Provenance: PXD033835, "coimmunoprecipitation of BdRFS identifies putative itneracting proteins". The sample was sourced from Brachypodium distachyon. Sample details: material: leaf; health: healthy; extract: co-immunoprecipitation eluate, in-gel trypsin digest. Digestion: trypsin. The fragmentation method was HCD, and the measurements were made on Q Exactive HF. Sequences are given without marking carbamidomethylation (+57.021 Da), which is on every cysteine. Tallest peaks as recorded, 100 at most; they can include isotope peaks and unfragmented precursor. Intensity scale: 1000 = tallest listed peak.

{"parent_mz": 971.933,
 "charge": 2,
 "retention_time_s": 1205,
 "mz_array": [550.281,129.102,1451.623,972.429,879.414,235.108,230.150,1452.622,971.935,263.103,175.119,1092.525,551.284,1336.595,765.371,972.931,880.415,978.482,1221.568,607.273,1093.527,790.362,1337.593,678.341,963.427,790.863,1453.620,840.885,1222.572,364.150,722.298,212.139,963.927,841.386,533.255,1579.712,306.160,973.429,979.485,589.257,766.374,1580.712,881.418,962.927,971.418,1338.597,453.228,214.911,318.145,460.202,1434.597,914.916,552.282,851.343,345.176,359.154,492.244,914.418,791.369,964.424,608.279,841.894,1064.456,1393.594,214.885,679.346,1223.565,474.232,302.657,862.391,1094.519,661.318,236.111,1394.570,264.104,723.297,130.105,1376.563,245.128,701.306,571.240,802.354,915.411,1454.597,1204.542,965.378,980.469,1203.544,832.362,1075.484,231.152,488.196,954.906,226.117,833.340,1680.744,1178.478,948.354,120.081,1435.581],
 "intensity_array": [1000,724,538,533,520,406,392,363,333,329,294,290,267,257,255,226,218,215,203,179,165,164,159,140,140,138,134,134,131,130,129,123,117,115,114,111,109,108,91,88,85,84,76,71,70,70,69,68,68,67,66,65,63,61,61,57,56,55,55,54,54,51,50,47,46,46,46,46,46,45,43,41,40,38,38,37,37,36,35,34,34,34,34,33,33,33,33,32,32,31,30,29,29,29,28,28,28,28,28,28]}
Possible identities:
1. DFTKDDENVNSQPFMR | confident
Molecular formula: C82H123N23O30S
Theoretical neutral mass: 1941.8527 Da
Observed mass: 1941.851 Da
Peak labels: 120.081 immonium F; 175.119 y(1); 212.139 internal-TK-H2O; 226.117 internal-QP; 230.150 internal-TK; 231.152 internal-TK M+1; 235.108 a(2); 236.111 a(2) M+1; 245.128 internal-PF; 263.103 b(2); 264.104 b(2) M+1; 306.160 y(2); 345.176 internal-TKD; 359.154 internal-KDD; 364.150 b(3); 453.228 y(3); 460.202 internal-TKDD; 474.232 b(4)-H2O; 488.196 internal-KDDE; 492.244 b(4); 533.255 y(4)-NH3; 550.281 y(4); 551.284 y(4) M+1; 552.282 y(4) M+2; 589.257 b(5)-H2O; 607.273 b(5); 608.279 b(5) M+1; 661.318 y(5)-NH3; 678.341 y(5); 679.346 y(5) M+1; 722.298 b(6); 723.297 b(6) M+1; 765.371 y(6); 766.374 y(6) M+1; 790.362 y(13)(2+); 790.863 y(13)(2+) M+1; 791.369 y(13)(2+) M+2; 840.885 y(14)(2+); 841.386 y(14)(2+) M+1; 841.894 y(14)(2+) M+2; 851.343 b(7); 862.391 y(7)-NH3; 879.414 y(7); 880.415 y(7) M+1; 881.418 y(7) M+2; 914.418 y(15)(2+); 914.916 y(15)(2+) M+1; 915.411 y(15)(2+) M+2; 948.354 b(8)-NH3; 962.927 precursor-H2O(2+); 963.427 precursor-NH3(2+); 963.927 precursor-NH3(2+) M+1; 964.424 precursor-NH3(2+) M+2; 965.378 b(8); 971.935 precursor(2+); 972.429 precursor(2+) M+1; 972.931 precursor(2+) M+2; 973.429 precursor(2+) M+3; 978.482 y(8); 979.485 y(8) M+1; 1064.456 b(9); 1092.525 y(9); 1093.527 y(9) M+1; 1204.542 y(10)-NH3; 1221.568 y(10); 1222.572 y(10) M+1; 1223.565 y(10) M+2; 1336.595 y(11); 1337.593 y(11) M+1; 1338.597 y(11) M+2; 1376.563 b(12)-NH3; 1393.594 b(12); 1434.597 y(12)-NH3; 1451.623 y(12); 1452.622 y(12) M+1; 1453.620 y(12) M+2; 1579.712 y(13); 1580.712 y(13) M+1